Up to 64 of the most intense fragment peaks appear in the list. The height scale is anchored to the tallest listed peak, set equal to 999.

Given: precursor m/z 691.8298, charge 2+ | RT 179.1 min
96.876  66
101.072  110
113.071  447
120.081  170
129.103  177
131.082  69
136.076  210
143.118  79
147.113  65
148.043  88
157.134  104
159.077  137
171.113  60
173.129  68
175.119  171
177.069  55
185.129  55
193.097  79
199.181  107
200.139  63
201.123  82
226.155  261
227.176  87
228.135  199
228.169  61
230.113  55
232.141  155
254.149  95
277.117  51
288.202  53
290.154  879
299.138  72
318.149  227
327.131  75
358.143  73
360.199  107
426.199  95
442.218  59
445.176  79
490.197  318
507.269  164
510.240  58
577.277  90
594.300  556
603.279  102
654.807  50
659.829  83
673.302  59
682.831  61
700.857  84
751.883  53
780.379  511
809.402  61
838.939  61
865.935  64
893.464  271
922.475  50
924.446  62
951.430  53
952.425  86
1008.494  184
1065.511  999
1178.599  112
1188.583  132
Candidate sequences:
#1 [+57.0215]-M[+15.9949]LGDLWSFQGR | fairly confident
Modifications: carbamidomethylation on the N-terminus and oxidation on M1; Intensity explained: 60%; Cleavages seen: 10 of 10; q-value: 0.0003; Measured neutral mass: 1381.645 Da
Annotation:
y1	175.119
y2	232.141
y3	360.199
y4	507.269
y5	594.300
y6	780.379
y7	893.464
y8	1008.494
y9	1065.511
y10	1178.599
b2	318.149
b4	490.197
b5	603.279
y5-NH3	577.277
b2-CH4SO	254.149
b4-CH4SO	426.199
a1	177.069
a2	290.154
p-CH4SO(2+)	659.829
p-H2O(2+)	682.831
internal LG-CO	143.118
internal LG	171.113
Q immonium	101.072
F immonium	120.081

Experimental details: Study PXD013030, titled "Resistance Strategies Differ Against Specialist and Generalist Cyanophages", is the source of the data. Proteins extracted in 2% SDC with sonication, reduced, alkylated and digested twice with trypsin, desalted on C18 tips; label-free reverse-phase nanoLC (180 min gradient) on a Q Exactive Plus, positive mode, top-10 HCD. Sample conditions: organism: Synechococcus; treatment: cyanophage infection. Digestion enzyme: trypsin. Ions fragmented via HCD.